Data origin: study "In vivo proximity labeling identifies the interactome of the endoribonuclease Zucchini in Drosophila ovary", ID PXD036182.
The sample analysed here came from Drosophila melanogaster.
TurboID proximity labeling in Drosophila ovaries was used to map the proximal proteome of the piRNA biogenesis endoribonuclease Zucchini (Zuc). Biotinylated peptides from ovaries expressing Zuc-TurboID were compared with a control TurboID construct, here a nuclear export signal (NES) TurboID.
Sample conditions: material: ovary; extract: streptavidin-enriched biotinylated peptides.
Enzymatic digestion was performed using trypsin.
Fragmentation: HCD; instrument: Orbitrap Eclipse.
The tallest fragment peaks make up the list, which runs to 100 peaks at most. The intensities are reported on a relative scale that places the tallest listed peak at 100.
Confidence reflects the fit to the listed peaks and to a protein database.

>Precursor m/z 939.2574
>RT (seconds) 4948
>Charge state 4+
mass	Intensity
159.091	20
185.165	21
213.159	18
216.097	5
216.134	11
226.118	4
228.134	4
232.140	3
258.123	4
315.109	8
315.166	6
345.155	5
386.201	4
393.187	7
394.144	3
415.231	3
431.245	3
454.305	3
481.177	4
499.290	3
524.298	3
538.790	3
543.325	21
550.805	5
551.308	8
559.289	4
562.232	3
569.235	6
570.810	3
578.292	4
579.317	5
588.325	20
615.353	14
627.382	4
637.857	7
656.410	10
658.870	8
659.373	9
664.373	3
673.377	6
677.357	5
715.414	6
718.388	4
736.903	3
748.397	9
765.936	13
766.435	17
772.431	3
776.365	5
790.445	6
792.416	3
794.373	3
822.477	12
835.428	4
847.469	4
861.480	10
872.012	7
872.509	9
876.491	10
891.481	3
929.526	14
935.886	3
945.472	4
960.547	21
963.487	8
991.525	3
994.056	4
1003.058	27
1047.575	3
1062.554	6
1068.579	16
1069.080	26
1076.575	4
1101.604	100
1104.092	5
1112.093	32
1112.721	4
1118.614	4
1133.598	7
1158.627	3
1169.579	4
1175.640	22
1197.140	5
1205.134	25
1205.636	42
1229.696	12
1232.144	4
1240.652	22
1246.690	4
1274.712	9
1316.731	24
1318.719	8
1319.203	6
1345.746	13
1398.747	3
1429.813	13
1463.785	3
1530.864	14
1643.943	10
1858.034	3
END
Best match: IVATNKYAVSAGVAWSMFDVLTLSKPQGYLPTLGR [99%]
Chemical formula: C173H273N43O48S; Monoisotopic mass: 3752.9964 Da; Precursor mass error: +1.1 ppm; Bond coverage: 26 of 34; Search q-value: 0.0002; From protein: NADH dehydrogenase [ubiquinone] 1 alpha subcomplex subunit 11 (ND-B14.7, Q7JYH3); Residues: 21-55; Organism: Drosophila melanogaster
Fragment assignments: 232.14 is y2, 543.33 is y5, 656.41 is y6, 876.49 is y8, 1101.60 is y10, 551.31 is y10^2+, 1229.70 is y11, 615.35 is y11^2+, 1316.73 is y12, 658.87 is y12^2+, 1429.81 is y13, 715.41 is y13^2+, 1530.86 is y14, 765.94 is y14^2+, 1643.94 is y15, 822.48 is y15^2+, 872.01 is y16^2+, 1858.03 is y17, 929.53 is y17^2+, 1003.06 is y18^2+, 1068.58 is y19^2+, 1112.09 is y20^2+, 1205.13 is y21^2+, 1240.65 is y22^2+, 213.16 is b2, 499.29 is b5, 627.38 is b6, 790.45 is b7, 861.48 is b8, 431.25 is b8^2+, 960.55 is b9, 1047.58 is b10, 524.30 is b10^2+, 1118.61 is b11, 1175.64 is b12, 588.33 is b12^2+, 1274.71 is b13, 637.86 is b13^2+, 1345.75 is b14, 673.38 is b14^2+, 994.06 is y18-H2O^2+, 1232.14 is y22-NH3^2+, 772.43 is b7-H2O, 550.81 is b11-H2O^2+, 579.32 is b12-H2O^2+, 664.37 is b14-H2O^2+, 185.17 is a2, 216.10 is internal TN, 216.13 is internal SK, 226.12 is internal PQ, 228.13 is internal AGV, 258.12 is internal AW, 315.17 is internal VSAG, 345.16 is internal AWS, 386.20 is internal VATN, 394.14 is internal MFD, 415.23 is internal ATNK, 481.18 is internal SMFD, 559.29 is internal PQGYL, 159.09 is immonium W, 659.37 is y12^2+ isotope, 766.44 is y14^2+ isotope, 872.51 is y16^2+ isotope, 1069.08 is y19^2+ isotope, 1205.64 is y21^2+ isotope